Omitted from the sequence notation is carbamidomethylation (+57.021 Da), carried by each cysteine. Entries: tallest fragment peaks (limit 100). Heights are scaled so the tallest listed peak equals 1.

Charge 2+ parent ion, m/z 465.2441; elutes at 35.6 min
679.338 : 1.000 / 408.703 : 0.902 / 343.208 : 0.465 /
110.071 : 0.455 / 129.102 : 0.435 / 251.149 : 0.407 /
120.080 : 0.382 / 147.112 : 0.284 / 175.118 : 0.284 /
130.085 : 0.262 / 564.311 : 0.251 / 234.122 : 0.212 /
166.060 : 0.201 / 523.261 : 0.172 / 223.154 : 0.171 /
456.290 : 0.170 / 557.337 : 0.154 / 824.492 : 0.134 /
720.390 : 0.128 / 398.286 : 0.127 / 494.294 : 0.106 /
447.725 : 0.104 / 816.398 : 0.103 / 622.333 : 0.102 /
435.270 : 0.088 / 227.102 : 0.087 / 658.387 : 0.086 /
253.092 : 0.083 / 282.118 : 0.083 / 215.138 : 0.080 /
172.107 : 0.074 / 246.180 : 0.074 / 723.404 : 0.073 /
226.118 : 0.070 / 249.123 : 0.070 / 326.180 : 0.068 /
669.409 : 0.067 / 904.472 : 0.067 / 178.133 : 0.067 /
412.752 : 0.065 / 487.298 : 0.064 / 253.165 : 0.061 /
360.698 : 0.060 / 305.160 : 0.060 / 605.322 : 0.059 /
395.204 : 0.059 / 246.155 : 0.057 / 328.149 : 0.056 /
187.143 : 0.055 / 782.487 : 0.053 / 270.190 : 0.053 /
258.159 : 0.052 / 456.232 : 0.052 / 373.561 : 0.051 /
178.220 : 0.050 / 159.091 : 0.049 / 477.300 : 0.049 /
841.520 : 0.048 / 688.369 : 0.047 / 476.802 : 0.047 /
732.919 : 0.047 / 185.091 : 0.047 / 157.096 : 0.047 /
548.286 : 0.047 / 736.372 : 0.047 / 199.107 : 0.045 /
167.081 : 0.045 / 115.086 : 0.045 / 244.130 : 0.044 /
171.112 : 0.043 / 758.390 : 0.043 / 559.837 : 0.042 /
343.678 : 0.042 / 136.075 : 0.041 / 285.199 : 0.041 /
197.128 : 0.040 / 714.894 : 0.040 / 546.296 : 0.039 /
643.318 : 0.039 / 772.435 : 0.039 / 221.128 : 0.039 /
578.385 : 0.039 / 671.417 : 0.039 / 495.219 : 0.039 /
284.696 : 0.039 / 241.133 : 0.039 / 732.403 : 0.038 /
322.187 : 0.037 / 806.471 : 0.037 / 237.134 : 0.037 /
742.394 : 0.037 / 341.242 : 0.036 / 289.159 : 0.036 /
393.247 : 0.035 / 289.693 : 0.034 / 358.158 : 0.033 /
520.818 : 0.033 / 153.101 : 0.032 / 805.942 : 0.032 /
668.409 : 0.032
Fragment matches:
175.118 y1 +R
322.187 y2 +F
435.270 y3 +L
564.311 y4 +E
679.338 y5 +D
816.398 y6 +H
408.703 y6++
251.149 b2 +LH
495.219 b4 +DE
305.160 y2-NH3
546.296 y4-H2O
223.154 a2
358.158 internal DEL
110.071 imm. H
120.080 imm. F
Rank 1: LHDELFR
Probability correct: 0.99
Other contenders: none found
PTMs: none
Molecular formula: C42H64N12O12
Intensity explained: 39%
Backbone bonds with an ion: 6 of 6
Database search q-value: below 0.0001
From protein: ATP-binding cassette sub-family C member 5 (ABCC5, O15440)
Location: 947-953
Protein's organism: Homo sapiens
Stretches of unproven order: none
Likely interfering peptide: IRKPTLDKPSPETFVK, 4+, precursor 464.77. Ions: y1 147.112, y2 246.180, b2 270.190, y3 393.247, b3 398.286, y4 494.294, y6 720.390, b7 824.492, y8 904.472

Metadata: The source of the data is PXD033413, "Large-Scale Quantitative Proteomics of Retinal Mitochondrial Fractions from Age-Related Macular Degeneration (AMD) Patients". Origin (species): Homo sapiens. Experimental condition: material: retinal pigment epithelium, organelle-enriched fraction; clinical group: early AMD (Minnesota Grading System stage 2). Proteins were digested with trypsin. The data come from Orbitrap Fusion Lumos.